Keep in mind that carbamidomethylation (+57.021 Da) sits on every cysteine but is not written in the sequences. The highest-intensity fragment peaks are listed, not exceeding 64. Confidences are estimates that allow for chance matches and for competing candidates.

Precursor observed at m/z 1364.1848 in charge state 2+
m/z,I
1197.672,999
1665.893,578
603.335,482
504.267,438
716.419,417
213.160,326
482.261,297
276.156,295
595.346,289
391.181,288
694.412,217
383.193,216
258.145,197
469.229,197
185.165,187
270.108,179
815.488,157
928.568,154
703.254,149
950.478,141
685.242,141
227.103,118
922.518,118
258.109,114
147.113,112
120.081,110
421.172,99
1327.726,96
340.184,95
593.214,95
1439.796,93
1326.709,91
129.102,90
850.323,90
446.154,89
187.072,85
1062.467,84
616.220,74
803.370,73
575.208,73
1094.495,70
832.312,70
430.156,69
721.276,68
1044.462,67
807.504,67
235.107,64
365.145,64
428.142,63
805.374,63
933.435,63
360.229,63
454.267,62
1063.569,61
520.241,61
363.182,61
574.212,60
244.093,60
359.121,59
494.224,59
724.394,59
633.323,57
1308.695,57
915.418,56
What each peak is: y1 = 147.113; y2 = 276.156; y3 = 391.181; y4 = 504.267; y5 = 603.335; y6 = 716.419; y7 = 815.488; y8 = 928.568; y11 = 1197.672; y12 = 1326.709; y13 = 1439.796; y15 = 1665.893; b2 = 213.160; b3 = 360.229; b6 = 633.323; b8 = 805.374; b9 = 933.435; b10 = 1062.467; y1-H2O = 129.102; y2-H2O = 258.145; y12-H2O = 1308.695; b9-H2O = 915.418; b10-H2O = 1044.462; a2 = 185.165; int(GE) = 187.072; int(EP) = 227.103; int(FS) = 235.107; int(DQ) = 244.093; int(QE) = 258.109; int(PGD) = 270.108; int(PEL) = 340.184; int(GEGD) = 359.121; int(PGDL) = 383.193; int(FSGE) = 421.172; int(EGDQ) = 430.156; int(EPEL) = 469.229; int(PGDLV) = 482.261; int(PGDLVI) = 595.346; imm(F) = 120.081
ID: IVFSGEGDQEPELEPGDLVIVLDEK
Confidence: 0.99
Formula: C121H191N27O44
Calculated monoisotopic mass: 2726.3538 Da
Share of listed intensity explained: 77%
Backbone bonds with an ion: 17 of 24
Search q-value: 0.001
Observed mass: 2726.355 Da

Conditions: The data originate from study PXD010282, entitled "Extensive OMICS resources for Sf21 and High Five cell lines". The study's record names Spodoptera frugiperda and Trichoplusia ni. Sample conditions: strain: Sf21; material: cells; extract: tryptic peptides, high pH reversed-phase prefractionated; method: MaxQuant Andromeda peak list, HCD FTMS. Protease for the digest: trypsin. Fragment peaks have been charge-reduced to 1+ wherever their charge could be determined.